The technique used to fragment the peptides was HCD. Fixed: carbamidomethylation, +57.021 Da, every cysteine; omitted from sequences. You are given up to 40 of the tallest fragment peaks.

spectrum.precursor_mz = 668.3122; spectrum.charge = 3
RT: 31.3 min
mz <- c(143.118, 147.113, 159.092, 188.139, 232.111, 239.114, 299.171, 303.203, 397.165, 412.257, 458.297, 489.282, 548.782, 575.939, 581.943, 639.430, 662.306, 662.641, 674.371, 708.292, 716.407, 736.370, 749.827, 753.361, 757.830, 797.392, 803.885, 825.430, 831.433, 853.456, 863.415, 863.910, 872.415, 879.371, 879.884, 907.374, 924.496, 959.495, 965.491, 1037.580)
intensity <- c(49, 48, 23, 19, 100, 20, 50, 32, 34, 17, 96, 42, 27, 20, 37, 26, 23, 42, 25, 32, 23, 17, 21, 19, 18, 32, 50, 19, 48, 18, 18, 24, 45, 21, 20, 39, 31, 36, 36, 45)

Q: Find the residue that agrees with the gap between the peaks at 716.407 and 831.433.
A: The separation is 115.026, consistent with aspartate (D) at residue mass 115.027.

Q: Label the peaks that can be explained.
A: 147.113 [y(1)], 303.203 [y(3)], 489.282 [y(4)], 716.407 [y(6)], 831.433 [y(7)], 959.495 [y(8)], 548.782 [y(9)++], 753.361 [y(12)++], 803.885 [y(13)++], 872.415 [y(14)++], 581.943 [y(14)+++], 397.165 [b(3)], 907.374 [b(7)], 708.292 [b(11)++], 757.830 [b(12)++], 879.371 [b(14)++], 863.415 [y(14)-H2O++], 232.111 [a(2)], 662.306 [precursor-H2O+++], 662.641 [precursor-NH3+++], 239.114 [int(HT)], 159.092 [immonium W], 863.910 [y(14)-H2O++ iso1]

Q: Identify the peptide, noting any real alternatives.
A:
1. CVHTFFDHQDQVWGVK [0.99]